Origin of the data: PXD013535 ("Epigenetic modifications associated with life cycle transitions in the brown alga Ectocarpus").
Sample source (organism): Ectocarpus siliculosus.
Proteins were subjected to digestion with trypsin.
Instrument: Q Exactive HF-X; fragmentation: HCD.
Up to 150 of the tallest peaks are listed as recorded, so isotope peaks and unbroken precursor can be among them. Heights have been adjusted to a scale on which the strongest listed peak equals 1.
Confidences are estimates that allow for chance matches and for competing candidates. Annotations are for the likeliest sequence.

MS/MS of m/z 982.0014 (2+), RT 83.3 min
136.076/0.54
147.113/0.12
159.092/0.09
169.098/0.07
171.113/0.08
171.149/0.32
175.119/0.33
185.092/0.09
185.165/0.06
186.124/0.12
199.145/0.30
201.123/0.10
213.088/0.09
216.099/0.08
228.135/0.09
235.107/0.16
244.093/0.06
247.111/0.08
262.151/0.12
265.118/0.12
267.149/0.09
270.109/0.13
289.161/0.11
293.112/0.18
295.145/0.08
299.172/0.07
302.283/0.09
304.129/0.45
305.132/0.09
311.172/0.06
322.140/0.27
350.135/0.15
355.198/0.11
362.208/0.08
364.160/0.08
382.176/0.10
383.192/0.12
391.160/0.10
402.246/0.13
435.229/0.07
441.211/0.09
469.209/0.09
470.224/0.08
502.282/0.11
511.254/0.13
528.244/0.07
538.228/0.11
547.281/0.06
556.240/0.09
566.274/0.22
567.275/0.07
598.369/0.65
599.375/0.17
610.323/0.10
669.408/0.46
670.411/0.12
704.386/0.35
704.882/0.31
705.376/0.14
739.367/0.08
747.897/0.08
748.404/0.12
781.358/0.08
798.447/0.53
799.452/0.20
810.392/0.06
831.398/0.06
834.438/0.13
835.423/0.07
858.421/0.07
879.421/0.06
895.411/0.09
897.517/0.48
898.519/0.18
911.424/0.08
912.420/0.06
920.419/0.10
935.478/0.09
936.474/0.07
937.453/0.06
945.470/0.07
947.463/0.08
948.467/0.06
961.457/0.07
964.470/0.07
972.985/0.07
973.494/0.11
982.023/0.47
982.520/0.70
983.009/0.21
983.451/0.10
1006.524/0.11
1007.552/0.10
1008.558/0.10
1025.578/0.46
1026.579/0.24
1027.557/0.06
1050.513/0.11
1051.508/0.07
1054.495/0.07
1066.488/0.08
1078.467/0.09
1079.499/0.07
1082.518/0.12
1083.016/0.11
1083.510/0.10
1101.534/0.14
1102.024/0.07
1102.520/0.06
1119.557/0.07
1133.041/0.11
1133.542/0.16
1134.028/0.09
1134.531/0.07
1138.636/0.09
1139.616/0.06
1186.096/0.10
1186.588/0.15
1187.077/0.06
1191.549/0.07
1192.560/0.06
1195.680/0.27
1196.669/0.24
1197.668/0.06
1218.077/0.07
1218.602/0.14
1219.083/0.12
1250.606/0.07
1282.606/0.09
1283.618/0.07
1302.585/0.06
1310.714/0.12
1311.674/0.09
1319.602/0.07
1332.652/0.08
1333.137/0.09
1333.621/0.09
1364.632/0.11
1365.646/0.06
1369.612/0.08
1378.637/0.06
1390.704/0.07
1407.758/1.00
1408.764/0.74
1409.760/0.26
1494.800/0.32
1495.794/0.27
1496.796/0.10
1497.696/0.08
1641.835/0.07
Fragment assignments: 169.098: AP internal; 171.113: GL internal; 175.119: y1; 185.092: SP internal; 213.088: PD internal; 228.135: QV internal; 235.107: SF internal; 267.149: FF-CO internal; 270.109: PDG internal; 289.161: y2; 295.145: FF internal; 299.172: GLQ internal; 304.129: b3-H2O; 305.132: b3-H2O iso1; 322.140: b3; 382.176: SFF internal; 383.192: PDGL internal; 402.246: y3; 441.211: a4; 469.209: b4; 511.254: PDGLQ internal; 528.244: a5; 538.228: b5-H2O; 556.240: b5; 598.369: y5; 599.375: y5 iso1; 610.323: PDGLQV internal; 669.408: y6; 670.411: y6 iso1; 704.386: y13^2; 704.882: y13^2 iso1; 747.897: y14^2; 748.404: y14^2 iso1; 798.447: y7; 799.452: y7 iso1; 897.517: y8; 898.519: y8 iso1; 920.419: b9-H2O; 972.985: prec-H2O^2; 973.494: prec-NH3^2; 1007.552: y9-H2O; 1008.558: y9-NH3; 1025.578: y9; 1026.579: y9 iso1; 1066.488: b10; 1195.680: y11; 1310.714: y12; 1407.758: y13; 1408.764: y13 iso1; 1409.760: y13 iso2; 1494.800: y14; 1495.794: y14 iso1; 1496.796: y14 iso2
Best hit: SSFFSPDGLQVEAPVLNR
Confidence: very high
PTMs: none; Molecular formula: C88H135N23O28; Calculated mass: 1961.9847 Da; Mass error: +1.8 ppm; Matched intensity: 51%; Cleavages seen: 13 of 17; Protein: Amine oxidase domain-containing protein (Esi_0210_0018, D8LIB3); Residues: 106-123; Species: Ectocarpus siliculosus; Order not fixed by the main ion series: S1-F3, G8-L9, P14-V15